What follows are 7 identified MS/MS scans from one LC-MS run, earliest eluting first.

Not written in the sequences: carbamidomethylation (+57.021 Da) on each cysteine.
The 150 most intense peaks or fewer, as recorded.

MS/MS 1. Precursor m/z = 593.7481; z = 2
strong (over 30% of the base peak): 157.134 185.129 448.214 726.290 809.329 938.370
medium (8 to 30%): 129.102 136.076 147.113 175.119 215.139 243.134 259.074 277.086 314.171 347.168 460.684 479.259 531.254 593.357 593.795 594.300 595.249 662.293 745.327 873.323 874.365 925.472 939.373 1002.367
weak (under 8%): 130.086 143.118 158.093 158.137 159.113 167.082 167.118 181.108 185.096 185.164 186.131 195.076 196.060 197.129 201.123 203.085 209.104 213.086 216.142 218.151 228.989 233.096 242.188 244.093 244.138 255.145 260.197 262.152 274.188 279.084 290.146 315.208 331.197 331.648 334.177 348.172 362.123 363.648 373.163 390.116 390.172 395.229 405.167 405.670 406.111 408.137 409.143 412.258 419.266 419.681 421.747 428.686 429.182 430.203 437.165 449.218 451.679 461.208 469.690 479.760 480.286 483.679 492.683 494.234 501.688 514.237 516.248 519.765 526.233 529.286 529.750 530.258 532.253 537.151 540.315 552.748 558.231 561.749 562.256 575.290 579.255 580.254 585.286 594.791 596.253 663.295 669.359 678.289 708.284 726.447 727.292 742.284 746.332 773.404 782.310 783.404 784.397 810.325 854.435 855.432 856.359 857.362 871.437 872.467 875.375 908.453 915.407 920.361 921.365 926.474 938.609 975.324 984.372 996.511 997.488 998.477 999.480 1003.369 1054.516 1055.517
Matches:
  ALEM[Oxidation]M[Oxidation]MTGDR, probability 95%
Observed mass: 1185.482 Da
Residues whose order the peaks leave open: none
Explained peaks: 157.134 [a2]; 158.093 [y1-NH3]; 158.137 [a2 13C]; 167.118 [b2-H2O]; 175.119 [y1]; 185.129 [b2]; 186.131 [b2 13C]; 215.139 [int. LE-CO]; 216.142 [int. LE-CO 13C]; 233.096 [int. MT]; 243.134 [int. LE]; 244.138 [int. LE 13C]; 259.074 [int. EM[Oxidation]-H2O]; 277.086 [int. EM[Oxidation]]; 279.084 [int. M[Oxidation]M]; 290.146 [y2]; 314.171 [b3]; 331.648 [y6-CH4SO++]; 347.168 [y3]; 348.172 [y3 13C]; 363.648 [y6++]; 390.172 [int. LEM[Oxidation]]; 405.167 [y7-CH4SO++]; 405.670 [y7-CH4SO++ 13C]; 430.203 [y4-H2O]; 437.165 [y7++]; 448.214 [y4]; 449.218 [y4 13C]; 461.208 [b4]; 469.690 [y8-CH4SO++]; 492.683 [y8-H2O++]; 501.688 [y8++]; 526.233 [y9-CH4SO++]; 558.231 [y9++]; 561.749 [p-CH4SO++]; 562.256 [p-CH4SO++ 13C]; 579.255 [y5]; 580.254 [y5 13C]; 662.293 [y6-CH4SO]; 663.295 [y6-CH4SO 13C]; 708.284 [y6-H2O]; 726.290 [y6]; 727.292 [y6 13C]; 809.329 [y7-CH4SO]; 873.323 [y7]; 938.370 [y8-CH4SO]; 939.373 [y8-CH4SO 13C]; 1002.367 [y8]; 1003.369 [y8 13C]

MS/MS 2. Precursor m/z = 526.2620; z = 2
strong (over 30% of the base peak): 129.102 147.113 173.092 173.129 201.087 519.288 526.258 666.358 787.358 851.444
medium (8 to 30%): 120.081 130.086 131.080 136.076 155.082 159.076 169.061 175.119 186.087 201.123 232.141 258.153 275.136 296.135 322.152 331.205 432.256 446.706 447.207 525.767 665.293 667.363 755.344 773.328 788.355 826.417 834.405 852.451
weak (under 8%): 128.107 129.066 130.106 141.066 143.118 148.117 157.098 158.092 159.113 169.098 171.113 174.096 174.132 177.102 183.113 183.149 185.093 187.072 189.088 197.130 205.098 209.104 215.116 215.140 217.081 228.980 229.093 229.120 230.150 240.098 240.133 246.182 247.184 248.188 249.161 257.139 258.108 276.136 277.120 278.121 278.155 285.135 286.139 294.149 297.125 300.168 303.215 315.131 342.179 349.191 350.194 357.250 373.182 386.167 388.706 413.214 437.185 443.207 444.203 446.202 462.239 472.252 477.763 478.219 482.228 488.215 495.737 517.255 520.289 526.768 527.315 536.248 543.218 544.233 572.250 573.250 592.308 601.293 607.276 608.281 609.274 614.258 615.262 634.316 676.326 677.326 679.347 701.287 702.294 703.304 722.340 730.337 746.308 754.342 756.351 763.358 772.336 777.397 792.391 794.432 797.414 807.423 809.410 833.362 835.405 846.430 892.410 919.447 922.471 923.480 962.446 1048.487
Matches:
  AEGQFSTVGR, probability 99%
Observed mass: 1050.509 Da
Residues whose order the peaks leave open: A1-E2
Explained peaks: 120.081 [imm(F)]; 158.092 [y1-NH3]; 173.092 [a2]; 174.096 [a2 13C]; 175.119 [y1]; 201.087 [b2]; 215.116 [y2-NH3]; 232.141 [y2]; 240.098 [b3-H2O]; 258.108 [b3]; 315.131 [int. EGQ]; 331.205 [y3]; 386.167 [b4]; 388.706 [y7-H2O++]; 432.256 [y4]; 482.228 [y9-NH3++]; 517.255 [p-H2O++]; 519.288 [y5]; 520.289 [y5 13C]; 666.358 [y6]; 667.363 [y6 13C]; 834.405 [y8-NH3]; 835.405 [y8-NH3 13C]; 851.444 [y8]; 852.451 [y8 13C]

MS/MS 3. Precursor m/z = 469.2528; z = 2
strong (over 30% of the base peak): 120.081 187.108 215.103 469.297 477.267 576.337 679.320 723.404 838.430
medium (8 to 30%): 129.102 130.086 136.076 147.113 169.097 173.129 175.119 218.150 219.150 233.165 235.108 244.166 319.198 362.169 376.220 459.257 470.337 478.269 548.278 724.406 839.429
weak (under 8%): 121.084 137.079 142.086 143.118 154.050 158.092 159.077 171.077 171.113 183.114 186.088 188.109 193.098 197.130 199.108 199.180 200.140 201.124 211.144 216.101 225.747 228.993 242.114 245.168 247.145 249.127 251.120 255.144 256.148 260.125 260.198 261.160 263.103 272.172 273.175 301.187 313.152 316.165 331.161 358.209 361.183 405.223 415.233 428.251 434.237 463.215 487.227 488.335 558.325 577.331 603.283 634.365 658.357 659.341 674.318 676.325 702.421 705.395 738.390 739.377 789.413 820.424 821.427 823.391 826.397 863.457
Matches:
  VDFVTGTAK, probability 99%
Observed mass: 936.491 Da
Residues whose order the peaks leave open: none
Explained peaks: 120.081 [imm(F)]; 121.084 [imm(F) 13C]; 129.102 [y1-H2O]; 130.086 [y1-NH3]; 147.113 [y1]; 159.077 [int. TG]; 187.108 [a2]; 188.109 [a2 13C]; 200.140 [y2-H2O]; 201.124 [y2-NH3]; 215.103 [b2]; 218.150 [y2]; 219.150 [int. FV-CO]; 235.108 [int. DF-CO]; 242.114 [int. TGT-H2O]; 247.145 [int. FV]; 260.125 [int. TGT]; 263.103 [int. DF]; 301.187 [y3-H2O]; 319.198 [y3]; 331.161 [int. TGTA]; 358.209 [y4-H2O]; 362.169 [b3]; 376.220 [y4]; 459.257 [y5-H2O]; 477.267 [y5]; 478.269 [y5 13C]; 558.325 [y6-H2O]; 576.337 [y6]; 705.395 [y7-H2O]; 723.404 [y7]; 724.406 [y7 13C]; 820.424 [y8-H2O]; 821.427 [y8-H2O 13C]; 838.430 [y8]; 839.429 [y8 13C]

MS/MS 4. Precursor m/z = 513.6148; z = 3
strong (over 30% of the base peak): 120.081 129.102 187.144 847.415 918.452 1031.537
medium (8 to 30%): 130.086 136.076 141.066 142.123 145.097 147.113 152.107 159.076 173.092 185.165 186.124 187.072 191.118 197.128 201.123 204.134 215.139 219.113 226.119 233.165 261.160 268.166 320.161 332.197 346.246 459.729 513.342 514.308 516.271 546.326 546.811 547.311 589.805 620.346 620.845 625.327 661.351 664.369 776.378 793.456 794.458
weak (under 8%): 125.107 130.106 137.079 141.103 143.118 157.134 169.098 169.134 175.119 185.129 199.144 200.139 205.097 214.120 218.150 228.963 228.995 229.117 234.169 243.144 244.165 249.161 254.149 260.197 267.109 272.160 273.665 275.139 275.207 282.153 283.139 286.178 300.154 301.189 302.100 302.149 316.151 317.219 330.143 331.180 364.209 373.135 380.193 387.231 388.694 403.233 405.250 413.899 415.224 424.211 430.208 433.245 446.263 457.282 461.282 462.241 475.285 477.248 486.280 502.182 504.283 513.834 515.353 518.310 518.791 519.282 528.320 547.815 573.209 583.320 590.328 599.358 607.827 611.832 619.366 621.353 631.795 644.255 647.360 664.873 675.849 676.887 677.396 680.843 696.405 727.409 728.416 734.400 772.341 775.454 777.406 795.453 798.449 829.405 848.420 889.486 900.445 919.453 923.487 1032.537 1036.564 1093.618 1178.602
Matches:
  ADLFGNKPLHEIGK, probability 99%
Observed mass: 1537.823 Da
Residues whose order the peaks leave open: G5-N6
Explained peaks: 120.081 [imm(F)]; 129.102 [y1-H2O]; 130.086 [y1-NH3]; 130.106 [y1-H2O 13C]; 147.113 [y1]; 159.076 [a2]; 186.124 [y2-H2O]; 187.072 [b2]; 204.134 [y2]; 272.160 [a3]; 300.154 [b3]; 317.219 [y3]; 413.899 [y11+++]; 446.263 [y4]; 461.282 [y8++]; 546.811 [y10++]; 547.311 [y10++ 13C]; 547.815 [y10++ 13C2]; 583.320 [y5]; 611.832 [y11-NH3++]; 620.346 [y11++]; 620.845 [y11++ 13C]; 676.887 [y12++]; 696.405 [y6]; 734.400 [y13++]; 775.454 [y7-H2O]; 793.456 [y7]; 794.458 [y7 13C]

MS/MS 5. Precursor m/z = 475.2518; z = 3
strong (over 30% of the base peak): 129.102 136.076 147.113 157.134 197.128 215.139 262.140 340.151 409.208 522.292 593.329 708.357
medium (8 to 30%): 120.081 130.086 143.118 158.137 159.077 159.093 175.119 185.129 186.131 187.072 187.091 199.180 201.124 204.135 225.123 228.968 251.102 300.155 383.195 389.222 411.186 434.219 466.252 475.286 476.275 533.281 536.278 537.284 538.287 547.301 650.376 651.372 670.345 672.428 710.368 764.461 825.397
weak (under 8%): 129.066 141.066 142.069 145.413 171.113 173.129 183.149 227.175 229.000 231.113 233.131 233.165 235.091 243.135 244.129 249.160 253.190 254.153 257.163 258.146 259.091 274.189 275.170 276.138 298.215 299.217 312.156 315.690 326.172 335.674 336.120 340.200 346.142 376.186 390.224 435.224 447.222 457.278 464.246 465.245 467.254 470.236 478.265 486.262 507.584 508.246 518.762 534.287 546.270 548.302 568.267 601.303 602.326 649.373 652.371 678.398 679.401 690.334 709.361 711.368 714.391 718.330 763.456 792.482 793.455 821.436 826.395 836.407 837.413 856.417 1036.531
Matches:
  M[Oxidation]KIPLDYLCVR, probability 90%
Observed mass: 1422.734 Da
Residues whose order the peaks leave open: M1-K2, P4-L5
Explained peaks: 136.076 [imm(Y)]; 175.119 [y1]; 257.163 [y2-NH3]; 274.189 [y2]; 276.138 [b2]; 389.222 [b3]; 390.224 [b3 13C]; 434.219 [y3]; 435.224 [y3 13C]; 547.301 [y4]; 548.302 [y4 13C]; 710.368 [y5]; 711.368 [y5 13C]; 714.391 [b6]; 825.397 [y6]; 826.395 [y6 13C]

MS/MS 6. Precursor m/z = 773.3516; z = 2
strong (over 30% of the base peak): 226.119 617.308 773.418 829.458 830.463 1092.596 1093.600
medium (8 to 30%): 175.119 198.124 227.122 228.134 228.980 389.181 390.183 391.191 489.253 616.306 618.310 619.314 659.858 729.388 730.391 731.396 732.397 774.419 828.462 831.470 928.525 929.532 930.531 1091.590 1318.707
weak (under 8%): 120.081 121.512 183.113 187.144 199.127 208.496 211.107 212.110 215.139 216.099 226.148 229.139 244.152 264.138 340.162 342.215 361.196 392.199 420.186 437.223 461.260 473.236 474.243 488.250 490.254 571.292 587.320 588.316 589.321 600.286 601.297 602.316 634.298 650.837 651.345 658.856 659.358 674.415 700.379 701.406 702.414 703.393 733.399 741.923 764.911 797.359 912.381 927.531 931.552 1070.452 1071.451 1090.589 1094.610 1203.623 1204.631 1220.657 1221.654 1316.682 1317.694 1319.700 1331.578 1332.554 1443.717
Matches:
  ITGGFSADYGSEWR, probability 90%
Observed mass: 1544.689 Da
Residues whose order the peaks leave open: I1-T2, G3-F5, S6-A7, G10-E12
Explained peaks: 120.081 [imm(F)]; 175.119 [y1]; 187.144 [a2]; 215.139 [b2]; 361.196 [y2]; 616.306 [b7-H2O]; 634.298 [y5]; 797.359 [y6]; 912.381 [y7]; 1070.452 [y9]; 1071.451 [y9 13C]; 1331.578 [y12]

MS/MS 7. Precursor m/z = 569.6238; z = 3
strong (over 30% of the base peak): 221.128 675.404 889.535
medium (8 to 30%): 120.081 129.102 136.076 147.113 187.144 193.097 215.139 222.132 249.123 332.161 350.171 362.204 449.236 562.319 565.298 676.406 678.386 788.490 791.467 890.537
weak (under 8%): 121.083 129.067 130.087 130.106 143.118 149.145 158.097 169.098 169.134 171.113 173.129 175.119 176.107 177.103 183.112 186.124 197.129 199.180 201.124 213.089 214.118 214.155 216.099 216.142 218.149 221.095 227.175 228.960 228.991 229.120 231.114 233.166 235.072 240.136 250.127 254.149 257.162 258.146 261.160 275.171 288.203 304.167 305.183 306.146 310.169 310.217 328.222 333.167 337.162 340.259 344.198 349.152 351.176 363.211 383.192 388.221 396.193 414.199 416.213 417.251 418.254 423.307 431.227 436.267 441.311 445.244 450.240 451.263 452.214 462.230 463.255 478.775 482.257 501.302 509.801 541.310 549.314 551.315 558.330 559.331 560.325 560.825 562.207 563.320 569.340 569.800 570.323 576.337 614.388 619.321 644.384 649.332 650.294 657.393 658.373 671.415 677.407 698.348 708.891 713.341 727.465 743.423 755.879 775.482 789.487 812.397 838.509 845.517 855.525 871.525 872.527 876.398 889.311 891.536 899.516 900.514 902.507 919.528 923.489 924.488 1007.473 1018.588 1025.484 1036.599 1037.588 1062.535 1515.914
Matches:
  VPDAVVHIYYM[Oxidation]DIR, probability 90%
Observed mass: 1705.850 Da
Residues whose order the peaks leave open: V1-P2, V6-I8, Y10-D12
Explained peaks: 136.076 [imm(Y)]; 169.134 [a2]; 175.119 [y1]; 197.129 [b2]; 288.203 [y2]; 383.192 [b4]; 482.257 [b5]; 649.332 [y5-CH4SO]; 698.348 [y11++]; 713.341 [y5]; 755.879 [y12++]; 812.397 [y6-CH4SO]; 876.398 [y6]; 1062.535 [y8-CH4SO]

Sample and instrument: The sample: organism: Metallosphaera javensis and Candidatus Micrarchaeota ARM-1; material: whole cells; treatment: co-culture with symbiont ARM-1. The protein sample was treated with trypsin for digestion. How were the spectra acquired? On Orbitrap Exploris 480, using HCD.